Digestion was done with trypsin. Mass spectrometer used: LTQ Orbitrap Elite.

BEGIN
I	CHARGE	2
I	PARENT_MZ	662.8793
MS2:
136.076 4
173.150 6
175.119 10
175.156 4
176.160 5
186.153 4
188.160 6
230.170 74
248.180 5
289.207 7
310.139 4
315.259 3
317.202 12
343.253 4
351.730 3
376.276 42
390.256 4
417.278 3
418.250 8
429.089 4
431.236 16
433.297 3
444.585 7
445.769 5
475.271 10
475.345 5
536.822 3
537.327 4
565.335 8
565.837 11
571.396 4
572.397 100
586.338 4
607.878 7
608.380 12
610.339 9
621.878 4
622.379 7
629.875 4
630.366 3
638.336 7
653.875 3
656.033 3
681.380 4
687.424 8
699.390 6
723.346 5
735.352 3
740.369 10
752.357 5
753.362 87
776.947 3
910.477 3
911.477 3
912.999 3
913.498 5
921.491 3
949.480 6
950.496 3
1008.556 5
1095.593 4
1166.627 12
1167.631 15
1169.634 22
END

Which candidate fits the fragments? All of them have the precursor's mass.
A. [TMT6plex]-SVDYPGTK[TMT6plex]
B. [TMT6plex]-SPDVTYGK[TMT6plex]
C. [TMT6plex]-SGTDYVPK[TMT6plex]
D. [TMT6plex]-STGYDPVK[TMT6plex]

D

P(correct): 99%
Annotated peaks: 376.276 is y1 +K[TMT6plex], 475.345 is y2 +V, 572.397 is y3 +P, 687.424 is y4 +D, 1008.556 is y7 +TGY, 317.202 is b1 +[TMT6plex]-S, 418.250 is b2 +T, 475.271 is b3 +G, 638.336 is b4 +Y, 753.362 is b5 +D, 949.480 is b7 +PV, 735.352 is b5-H2O, 289.207 is a1, 390.256 is a2, 610.339 is a4, 921.491 is a7, 653.875 is prec-H2O^2, 136.076 is imm. Y, 230.170 is tag ion